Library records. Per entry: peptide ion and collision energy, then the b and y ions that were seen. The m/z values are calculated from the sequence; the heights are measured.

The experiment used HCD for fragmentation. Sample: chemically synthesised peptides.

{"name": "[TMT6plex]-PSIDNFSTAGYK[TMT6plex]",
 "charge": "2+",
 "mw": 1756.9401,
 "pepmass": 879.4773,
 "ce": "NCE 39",
 "ions": [[376.276, 1000, "y1"], [414.255, 540, "b2"], [527.339, 230, "b3"], [539.339, 190, "y2"], [596.361, 500, "y3"], [642.366, 900, "b4"], [667.398, 290, "y4"], [756.409, 340, "b5"], [768.445, 260, "y5"], [855.477, 270, "y6"], [903.477, 140, "b6"], [990.509, 180, "b7"], [1002.546, 120, "y7"], [1116.589, 120, "y8"], [1162.594, 120, "b9"], [1219.616, 80, "b10"]]}

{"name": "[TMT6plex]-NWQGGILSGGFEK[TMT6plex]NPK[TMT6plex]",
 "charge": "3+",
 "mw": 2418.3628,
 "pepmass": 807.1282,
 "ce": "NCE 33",
 "ions": [[344.213, 600, "b1"], [376.276, 200, "y1"], [472.818, 400, "y4^2"], [473.328, 1000, "y2"], [530.292, 400, "b2"], [587.371, 200, "y3"], [658.351, 400, "b3"], [711.411, 200, "y9^2"], [767.953, 200, "y10^2"], [881.517, 400, "y13^2"], [885.478, 200, "b6"], [945.546, 200, "y14^2"], [974.028, 400, "b14^2"]]}

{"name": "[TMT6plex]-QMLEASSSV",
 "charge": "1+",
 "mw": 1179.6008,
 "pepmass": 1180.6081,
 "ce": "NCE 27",
 "ions": [[358.229, 390, "b1"], [489.269, 390, "b2"], [602.353, 560, "b3"], [731.396, 1000, "b4"], [802.433, 790, "b5"], [889.465, 600, "b6"], [976.497, 400, "b7"], [1063.529, 320, "b8"]]}

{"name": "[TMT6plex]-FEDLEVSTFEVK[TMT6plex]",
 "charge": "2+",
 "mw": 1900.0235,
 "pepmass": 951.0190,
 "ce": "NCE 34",
 "ions": [[376.276, 570, "y1"], [377.239, 210, "b1"], [475.344, 300, "y2"], [506.281, 230, "b2"], [604.387, 160, "y3"], [621.308, 1000, "b3"], [734.392, 260, "b4"], [751.455, 150, "y4"], [852.503, 140, "y5"], [863.435, 780, "b5"], [939.535, 350, "y6"], [962.503, 350, "b6"], [1038.603, 190, "y7"], [1049.535, 160, "b7"], [1150.583, 80, "b8"], [1167.646, 110, "y8"], [1280.730, 190, "y9"], [1297.651, 50, "b9"], [1395.757, 70, "y10"], [1426.694, 180, "b10"], [1524.799, 60, "y11"], [1525.762, 80, "b11"]]}

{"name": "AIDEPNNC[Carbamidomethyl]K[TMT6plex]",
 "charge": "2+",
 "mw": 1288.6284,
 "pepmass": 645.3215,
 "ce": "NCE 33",
 "ions": [[185.128, 110, "b2"], [300.155, 220, "b3"], [376.276, 210, "y1"], [429.198, 60, "b4"], [431.226, 1000, "y5^2"], [536.306, 170, "y2"], [650.349, 130, "y3"], [764.392, 100, "y4"], [861.445, 620, "y5"], [1105.515, 90, "y7"]]}

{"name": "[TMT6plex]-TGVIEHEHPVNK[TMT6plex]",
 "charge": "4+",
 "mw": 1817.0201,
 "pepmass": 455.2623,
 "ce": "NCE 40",
 "ions": [[331.218, 140, "b1"], [343.724, 70, "y4^2"], [376.276, 330, "y1"], [388.239, 840, "b2"], [412.253, 40, "y5^2"], [433.750, 190, "b6^2"], [487.308, 1000, "b3"], [490.319, 990, "y2"], [498.272, 180, "b7^2"], [545.304, 20, "y7^2"], [566.801, 120, "b8^2"], [589.387, 300, "y3"], [600.392, 310, "b4"], [609.825, 30, "y8^2"], [686.440, 540, "y4"], [729.434, 490, "b5"], [823.499, 30, "y5"], [866.493, 140, "b6"], [995.536, 150, "b7"]]}

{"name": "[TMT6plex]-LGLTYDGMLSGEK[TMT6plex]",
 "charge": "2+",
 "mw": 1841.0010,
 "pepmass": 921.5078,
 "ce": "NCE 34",
 "ions": [[343.254, 440, "b1"], [376.276, 490, "y1"], [400.276, 310, "b2"], [505.318, 90, "y2"], [513.360, 420, "b3"], [562.340, 270, "y3"], [614.407, 310, "b4"], [649.372, 410, "y4"], [762.456, 230, "y5"], [777.471, 130, "b5"], [892.498, 970, "b6"], [893.496, 350, "y6"], [949.519, 140, "b7"], [950.518, 1000, "y7"], [1065.545, 190, "y8"], [1080.560, 190, "b8"], [1193.644, 150, "b9"], [1228.608, 220, "y9"], [1280.676, 80, "b10"], [1329.656, 240, "y10"], [1337.697, 30, "b11"], [1442.740, 40, "y11"], [1466.740, 80, "b12"], [1499.761, 160, "y12"]]}

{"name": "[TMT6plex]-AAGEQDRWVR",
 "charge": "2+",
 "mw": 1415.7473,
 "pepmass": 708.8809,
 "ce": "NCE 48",
 "ions": [[175.119, 1000, "y1"], [274.187, 90, "y2"], [301.207, 650, "b1"], [372.244, 370, "b2"], [429.266, 290, "b3"], [460.267, 480, "y3"], [479.251, 150, "b7^2"], [558.308, 470, "b4"], [572.291, 60, "b8^2"], [616.368, 140, "y4"], [686.367, 150, "b5"], [801.394, 320, "b6"]]}

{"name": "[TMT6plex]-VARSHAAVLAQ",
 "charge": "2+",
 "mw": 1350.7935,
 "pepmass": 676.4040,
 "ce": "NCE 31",
 "ions": [[147.076, 190, "y1"], [218.114, 120, "y2"], [329.239, 40, "b1"], [331.198, 40, "y3"], [390.738, 30, "b5^2"], [400.276, 10, "b2"], [426.256, 70, "b6^2"], [430.266, 10, "y4"], [461.775, 290, "b7^2"], [511.309, 720, "b8^2"], [567.851, 1000, "b9^2"], [603.369, 970, "b10^2"], [643.409, 10, "b4"], [780.468, 20, "b5"], [851.505, 20, "b6"], [922.542, 30, "b7"], [1021.610, 80, "b8"], [1023.569, 30, "y10"], [1134.694, 60, "b9"], [1205.732, 50, "b10"]]}

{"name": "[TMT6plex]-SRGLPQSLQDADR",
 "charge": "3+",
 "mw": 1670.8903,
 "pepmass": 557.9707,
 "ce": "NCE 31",
 "ions": [[175.119, 610, "y1"], [237.155, 30, "b2^2"], [265.666, 30, "b3^2"], [290.146, 20, "y2"], [302.638, 10, "y5^2"], [322.208, 60, "b4^2"], [359.180, 10, "y6^2"], [361.183, 490, "y3"], [370.734, 40, "b5^2"], [434.764, 110, "b6^2"], [476.210, 80, "y4"], [478.280, 130, "b7^2"], [515.252, 110, "y9^2"], [530.325, 10, "b3"], [534.822, 140, "b8^2"], [598.851, 140, "b9^2"], [604.269, 140, "y5"], [643.409, 50, "b4"], [656.365, 1000, "b10^2"], [691.883, 100, "b11^2"], [717.353, 80, "y6"], [749.397, 810, "b12^2"], [804.385, 180, "y7"], [868.520, 20, "b6"], [932.443, 40, "y8"], [1029.496, 60, "y9"], [1068.636, 20, "b8"], [1142.580, 10, "y10"], [1199.601, 10, "y11"]]}

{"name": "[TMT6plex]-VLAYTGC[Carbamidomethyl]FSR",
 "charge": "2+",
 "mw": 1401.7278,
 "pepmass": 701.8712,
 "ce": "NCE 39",
 "ions": [[175.119, 1000, "y1"], [262.151, 90, "y2"], [329.239, 880, "b1"], [409.219, 50, "y3"], [442.323, 420, "b2"], [513.360, 510, "b3"], [626.271, 100, "y5"], [676.423, 300, "b4"], [727.319, 140, "y6"], [777.471, 130, "b5"], [834.492, 170, "b6"], [890.383, 120, "y7"], [961.420, 240, "y8"], [994.523, 110, "b7"], [1074.504, 300, "y9"]]}

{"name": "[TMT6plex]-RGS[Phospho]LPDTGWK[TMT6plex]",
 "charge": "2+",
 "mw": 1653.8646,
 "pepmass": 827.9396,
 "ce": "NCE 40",
 "ions": [[376.276, 1000, "y1"], [386.271, 450, "b1"], [443.293, 140, "b2"], [562.355, 180, "y2"], [619.377, 190, "y3"], [720.424, 750, "y4"], [932.504, 440, "y6"], [1045.588, 60, "y7"]]}

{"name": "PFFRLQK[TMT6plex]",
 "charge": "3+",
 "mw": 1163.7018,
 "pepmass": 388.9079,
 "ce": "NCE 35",
 "ions": [[245.128, 50, "b2"], [376.276, 340, "y1"], [387.263, 70, "y4^2"], [460.798, 490, "y5^2"], [504.334, 230, "y2"], [534.332, 1000, "y6^2"], [617.418, 270, "y3"]]}